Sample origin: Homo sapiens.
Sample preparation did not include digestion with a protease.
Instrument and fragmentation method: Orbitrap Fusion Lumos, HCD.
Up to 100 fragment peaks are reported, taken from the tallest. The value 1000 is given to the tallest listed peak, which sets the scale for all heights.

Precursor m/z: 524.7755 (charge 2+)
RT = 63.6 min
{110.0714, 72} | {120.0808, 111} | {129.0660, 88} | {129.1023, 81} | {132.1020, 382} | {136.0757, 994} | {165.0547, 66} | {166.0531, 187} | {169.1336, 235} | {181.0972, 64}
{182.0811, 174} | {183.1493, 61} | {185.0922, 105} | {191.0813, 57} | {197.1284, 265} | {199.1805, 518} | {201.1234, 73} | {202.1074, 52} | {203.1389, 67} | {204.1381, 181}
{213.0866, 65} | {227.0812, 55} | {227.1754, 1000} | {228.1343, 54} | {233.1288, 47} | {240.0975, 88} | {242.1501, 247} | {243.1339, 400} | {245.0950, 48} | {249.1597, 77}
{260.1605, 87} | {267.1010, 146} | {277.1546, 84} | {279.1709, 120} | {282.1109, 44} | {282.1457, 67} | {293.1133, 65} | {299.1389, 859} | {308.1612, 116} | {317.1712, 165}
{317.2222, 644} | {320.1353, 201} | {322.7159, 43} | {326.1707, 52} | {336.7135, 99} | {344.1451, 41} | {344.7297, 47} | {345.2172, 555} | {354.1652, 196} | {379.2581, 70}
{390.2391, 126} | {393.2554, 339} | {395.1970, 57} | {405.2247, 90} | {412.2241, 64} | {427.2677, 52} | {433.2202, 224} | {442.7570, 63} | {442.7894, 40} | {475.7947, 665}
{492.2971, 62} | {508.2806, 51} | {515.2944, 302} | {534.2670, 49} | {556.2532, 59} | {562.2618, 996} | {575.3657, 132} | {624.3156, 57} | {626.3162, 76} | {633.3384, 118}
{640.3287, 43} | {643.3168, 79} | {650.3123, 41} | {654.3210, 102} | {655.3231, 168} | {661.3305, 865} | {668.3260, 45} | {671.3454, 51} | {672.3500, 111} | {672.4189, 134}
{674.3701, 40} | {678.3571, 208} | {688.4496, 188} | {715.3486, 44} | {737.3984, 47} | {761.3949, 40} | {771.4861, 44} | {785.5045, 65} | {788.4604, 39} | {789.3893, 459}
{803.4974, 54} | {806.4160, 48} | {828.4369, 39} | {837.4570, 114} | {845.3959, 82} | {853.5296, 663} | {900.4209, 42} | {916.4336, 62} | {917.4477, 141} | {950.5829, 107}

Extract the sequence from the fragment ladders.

Since the precursor at m/z 524.7755 has charge 2+, its neutral mass is 1047.536 Da.

b ions, from the N-terminus, starting at a proton (1.007):
b? 320.1353: +319.1280 = an unresolved gap
b? 433.2202: +113.0849 = L/I
b? 562.2618: +129.0416 = E
b? 661.3305: +99.0687 = V
b? 789.3893: +128.0588 = Q
b? 917.4477: +128.0584 = Q
From the final b ion to the whole peptide (MH+ minus water): 113.09 = L/I

Result: [319.1280 Da]LEVQQL, incomplete where a mass is shown. Any L could be I.

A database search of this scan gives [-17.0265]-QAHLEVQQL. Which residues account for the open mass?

[-17.0265]-QAH weighs 319.128, for the gap of 319.1280.
The peptide's calculated mass is 1047.535 Da.

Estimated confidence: 99%
Peak identities:
| m/z | ion |
|---|---|
| 132.1020 | y1+ |
| 260.1605 | y2+ |
| 320.1353 | b3+ |
| 433.2202 | b4+ |
| 562.2618 | b5+ |
| 661.3305 | b6+ |
| 789.3893 | b7+ |
| 395.1970 | b7++ |
| 917.4477 | b8+ |
| 242.1501 | y2-H2O+ |
| 243.1339 | y2-NH3+ |
| 643.3168 | b6-H2O+ |
| 900.4209 | b8-NH3+ |
| 405.2247 | a4+ |
| 534.2670 | a5+ |
| 633.3384 | a6+ |
| 761.3949 | a7+ |
| 110.0714 | imm(H) |
Likely co-fragmented peptide: VPPKLHVLF (2+, m/z 525.33): b2+ 197.1284, y2+ 279.1709, y4+ 515.2944, b6+ 672.4189, b7+ 771.4861, y7+ 853.5296, y8+ 950.5829